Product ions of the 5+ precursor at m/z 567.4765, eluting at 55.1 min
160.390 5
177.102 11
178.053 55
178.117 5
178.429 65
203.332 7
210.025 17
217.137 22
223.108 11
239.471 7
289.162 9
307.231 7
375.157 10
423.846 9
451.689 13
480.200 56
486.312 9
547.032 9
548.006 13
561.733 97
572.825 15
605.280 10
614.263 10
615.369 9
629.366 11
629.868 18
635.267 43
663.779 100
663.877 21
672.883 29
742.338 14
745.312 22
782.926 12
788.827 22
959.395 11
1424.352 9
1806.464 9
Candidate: MIKLTTGKEAALSYGFYGC[+57.0215]HC[+57.0215]GVGGR (probable, 90%)
Calculated monoisotopic mass: 2832.3510 Da
Precursor mass error: -1.7 ppm
Intensity explained: 65%
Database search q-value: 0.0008
From protein: Phospholipase A2, membrane associated (PLA2G2A, P14555)
Residues: 28-53
Species: Homo sapiens
Residues the ladder does not order: M1-L4, T5-A11, C21-V23, G24-R26
Peak assignments: 217.137 [a2]; 289.162 [y3]; 423.846 [y11(3+)]; 451.689 [y8(2+)]; 480.200 [y9(2+)]; 486.312 [b4]; 561.733 [y10(2+)]; 572.825 [b11(2+)]; 605.280 [y6]; 629.366 [b12(2+)]; 635.267 [y11(2+)]; 663.779 [y12(2+)]; 663.877 [b13-H2O(2+)]; 672.883 [b13(2+)]; 742.338 [y7]; 745.312 [y13(2+)]; 782.926 [b15(2+)]; 788.827 [y14(2+)]; 959.395 [y9]

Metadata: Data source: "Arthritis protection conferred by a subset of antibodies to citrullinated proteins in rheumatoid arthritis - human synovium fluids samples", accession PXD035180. Species of origin: Homo sapiens. Conditions of this sample: material: synovial fluid, immunoprecipitated; clinical group: rheumatoid arthritis. Digestion: trypsin. Mass spectrometer: Orbitrap Fusion Lumos. Fragmentation method: HCD.